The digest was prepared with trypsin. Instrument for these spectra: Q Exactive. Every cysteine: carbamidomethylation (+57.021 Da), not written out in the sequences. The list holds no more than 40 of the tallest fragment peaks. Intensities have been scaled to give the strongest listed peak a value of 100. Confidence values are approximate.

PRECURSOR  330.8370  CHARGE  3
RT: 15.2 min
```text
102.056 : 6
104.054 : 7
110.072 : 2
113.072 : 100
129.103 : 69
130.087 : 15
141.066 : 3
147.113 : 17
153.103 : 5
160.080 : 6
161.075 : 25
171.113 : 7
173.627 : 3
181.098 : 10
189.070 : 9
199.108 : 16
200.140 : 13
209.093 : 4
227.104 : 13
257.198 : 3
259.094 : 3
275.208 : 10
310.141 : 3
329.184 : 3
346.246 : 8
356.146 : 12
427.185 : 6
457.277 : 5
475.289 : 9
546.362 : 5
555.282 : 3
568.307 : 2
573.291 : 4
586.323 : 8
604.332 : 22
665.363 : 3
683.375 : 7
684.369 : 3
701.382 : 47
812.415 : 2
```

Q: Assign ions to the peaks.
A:
immonium E	102.056
immonium M	104.054
y1-H2O	129.103
y1-NH3	130.087
y1	147.113
a2	161.075
y3^2+	173.627
b2	189.070
y2-H2O	257.198
y2	275.208
int. EAK	329.184
y3	346.246
int. PEE	356.146
int. PEEA	427.185
y4-H2O	457.277
y4	475.289
int. PEEAK	555.282
y5-H2O	586.323
y5	604.332
y6-H2O	683.375
y6	701.382

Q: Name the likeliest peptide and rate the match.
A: GMTPEEAKK
Confidence in the match: 99%

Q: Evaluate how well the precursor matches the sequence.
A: The deviation from the calculated m/z of 330.8357 is +4.0 ppm.

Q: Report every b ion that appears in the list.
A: b2.

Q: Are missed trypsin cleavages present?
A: 1 skipped, after K8.

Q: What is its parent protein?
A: Phosphate acetyltransferase (HMPREF9195_00377, A0AA87NUD3, Treponema medium), residues 93 to 101.